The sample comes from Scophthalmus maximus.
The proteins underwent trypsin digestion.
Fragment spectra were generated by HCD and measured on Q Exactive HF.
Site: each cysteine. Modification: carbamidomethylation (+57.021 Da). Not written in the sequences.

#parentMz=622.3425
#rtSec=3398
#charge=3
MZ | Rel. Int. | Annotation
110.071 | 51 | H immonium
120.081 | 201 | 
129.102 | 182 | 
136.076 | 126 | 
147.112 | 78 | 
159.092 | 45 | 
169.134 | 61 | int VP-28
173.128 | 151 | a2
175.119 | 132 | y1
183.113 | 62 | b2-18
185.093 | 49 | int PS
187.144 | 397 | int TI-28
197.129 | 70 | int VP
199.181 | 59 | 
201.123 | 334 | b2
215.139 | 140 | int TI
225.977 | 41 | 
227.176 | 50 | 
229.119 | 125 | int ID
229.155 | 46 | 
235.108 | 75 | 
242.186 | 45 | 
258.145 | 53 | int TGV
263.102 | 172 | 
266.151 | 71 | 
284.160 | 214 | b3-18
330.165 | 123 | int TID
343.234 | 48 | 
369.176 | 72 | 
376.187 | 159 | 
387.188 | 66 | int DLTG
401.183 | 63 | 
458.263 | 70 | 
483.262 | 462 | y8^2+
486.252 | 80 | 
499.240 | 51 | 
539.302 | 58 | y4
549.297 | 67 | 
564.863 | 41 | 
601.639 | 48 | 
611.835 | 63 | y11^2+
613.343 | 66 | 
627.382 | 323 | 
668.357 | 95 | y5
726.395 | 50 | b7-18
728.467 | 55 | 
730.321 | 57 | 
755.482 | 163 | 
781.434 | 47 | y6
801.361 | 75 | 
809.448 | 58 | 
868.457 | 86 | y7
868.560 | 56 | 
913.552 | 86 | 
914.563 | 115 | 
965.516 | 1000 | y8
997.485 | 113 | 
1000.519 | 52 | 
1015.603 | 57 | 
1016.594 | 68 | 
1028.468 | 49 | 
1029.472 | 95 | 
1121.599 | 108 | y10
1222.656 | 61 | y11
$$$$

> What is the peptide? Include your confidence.
LSTIDLTGVPSLENLHR
Estimated probability: 0.99
Other candidates: n/a
Looks chimeric with: DFLLKPELLR (2+, m/z 622.38): b2 263.10, b3 376.19, y5 627.38, y6 755.48, y7 868.56